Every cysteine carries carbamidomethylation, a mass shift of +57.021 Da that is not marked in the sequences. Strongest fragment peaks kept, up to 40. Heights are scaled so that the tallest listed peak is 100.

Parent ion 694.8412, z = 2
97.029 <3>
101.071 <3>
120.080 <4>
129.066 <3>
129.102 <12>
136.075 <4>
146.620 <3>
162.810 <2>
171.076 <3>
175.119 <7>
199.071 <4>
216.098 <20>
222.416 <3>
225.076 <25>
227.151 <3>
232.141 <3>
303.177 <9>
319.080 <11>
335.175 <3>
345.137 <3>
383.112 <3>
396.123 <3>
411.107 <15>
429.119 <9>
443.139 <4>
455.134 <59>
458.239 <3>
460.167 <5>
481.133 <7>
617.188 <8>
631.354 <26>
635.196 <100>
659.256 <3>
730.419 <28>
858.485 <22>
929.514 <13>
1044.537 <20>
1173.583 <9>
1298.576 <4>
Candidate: TNEN(deam)AQVNTLAGR (confidence 0.99)
PTMs: deamidation on N4; Elemental formula: C55H93N19O23; Theoretical neutral mass: 1387.6692 Da; Error: -1.0 ppm; Intensity explained: 38%; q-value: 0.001; Source protein: 12S seed storage protein CRB (CRB, P15456); Protein's organism: Arabidopsis thaliana; Observed mass: 1387.668 Da; Residues whose order the peaks leave open: T1-N2, N8-L10
Annotation:
immonium Q 101.071
y(1) 175.119
b(2)-NH3 199.071
b(2) 216.098
y(2) 232.141
y(3) 303.177
b(3) 345.137
b(4)-NH3 443.139
b(4) 460.167
y(6) 631.354
b(6) 659.256
y(7) 730.419
y(8) 858.485
y(9) 929.514
y(10) 1044.537
y(11) 1173.583

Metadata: Sample species: Arabidopsis thaliana. Conditions of this sample: material: seedlings; time: 14 days; extract: anti-GFP co-immunoprecipitate. Proteolysis: trypsin. MS used: Q Exactive. Multiply charged fragments may be listed at their singly charged m/z, since the data were charge-deconvoluted.